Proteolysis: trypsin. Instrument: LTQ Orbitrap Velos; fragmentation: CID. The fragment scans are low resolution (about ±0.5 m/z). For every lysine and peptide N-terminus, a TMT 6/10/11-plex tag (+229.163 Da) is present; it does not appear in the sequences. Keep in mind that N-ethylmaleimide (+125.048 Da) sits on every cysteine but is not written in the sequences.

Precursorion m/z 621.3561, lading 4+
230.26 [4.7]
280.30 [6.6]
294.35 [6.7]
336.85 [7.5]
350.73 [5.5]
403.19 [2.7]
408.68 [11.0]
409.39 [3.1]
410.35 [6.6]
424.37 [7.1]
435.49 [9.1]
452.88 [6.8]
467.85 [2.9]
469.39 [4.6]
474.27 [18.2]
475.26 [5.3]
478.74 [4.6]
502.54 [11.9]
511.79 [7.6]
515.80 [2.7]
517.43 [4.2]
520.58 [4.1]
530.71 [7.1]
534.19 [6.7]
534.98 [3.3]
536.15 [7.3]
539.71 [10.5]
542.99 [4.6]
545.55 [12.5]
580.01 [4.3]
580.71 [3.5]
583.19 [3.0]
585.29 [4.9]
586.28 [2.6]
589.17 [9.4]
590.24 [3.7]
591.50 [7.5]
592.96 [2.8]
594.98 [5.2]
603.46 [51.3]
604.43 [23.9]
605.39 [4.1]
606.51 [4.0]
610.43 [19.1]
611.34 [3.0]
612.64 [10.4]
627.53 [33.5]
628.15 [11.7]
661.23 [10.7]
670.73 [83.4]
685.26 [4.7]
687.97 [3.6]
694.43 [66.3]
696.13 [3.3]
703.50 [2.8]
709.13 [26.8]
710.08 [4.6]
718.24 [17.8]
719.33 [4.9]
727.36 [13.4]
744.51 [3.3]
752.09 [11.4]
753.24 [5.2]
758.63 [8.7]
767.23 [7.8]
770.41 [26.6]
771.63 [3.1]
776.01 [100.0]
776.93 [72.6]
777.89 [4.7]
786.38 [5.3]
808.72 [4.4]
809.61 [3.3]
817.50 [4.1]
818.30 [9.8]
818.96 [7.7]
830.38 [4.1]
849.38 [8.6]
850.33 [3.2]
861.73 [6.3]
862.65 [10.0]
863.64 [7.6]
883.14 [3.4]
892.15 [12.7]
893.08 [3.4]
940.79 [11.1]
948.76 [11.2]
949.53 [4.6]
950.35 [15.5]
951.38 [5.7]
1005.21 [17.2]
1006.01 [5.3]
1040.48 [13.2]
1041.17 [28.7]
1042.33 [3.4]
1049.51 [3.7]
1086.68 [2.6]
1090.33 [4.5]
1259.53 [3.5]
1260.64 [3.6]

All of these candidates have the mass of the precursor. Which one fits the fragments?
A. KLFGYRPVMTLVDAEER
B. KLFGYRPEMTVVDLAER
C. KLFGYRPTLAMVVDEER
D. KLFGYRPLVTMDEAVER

Best fit: D
b and y ions matched in the spectrum: 24 for A, 22 for B, 20 for C and 36 for D.

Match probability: 0.99
Explained peaks: 403.19 -> y3, 474.27 -> y4, 603.46 -> y5, 718.24 -> y6, 849.38 -> y7, 950.35 -> y8, 1049.51 -> y9, 1259.53 -> y11, 818.30 -> y14 2+, 892.15 -> y15 2+, 948.76 -> y16 2+, 612.64 -> b6 2+, 661.23 -> b7 2+, 817.50 -> b10 2+, 545.55 -> b10 3+, 940.79 -> b12 2+, 627.53 -> b12 3+, 1005.21 -> b13 2+, 670.73 -> b13 3+, 1040.48 -> b14 2+, 694.43 -> b14 3+, 727.36 -> b15 3+, 770.41 -> b16 3+, 585.29 -> y5-H2O, 589.17 -> b11 3+ or y15-H2O 3+, 475.26 -> y4 isotope, 604.43 -> y5 isotope, 719.33 -> y6 isotope, 850.33 -> y7 isotope, 951.38 -> y8 isotope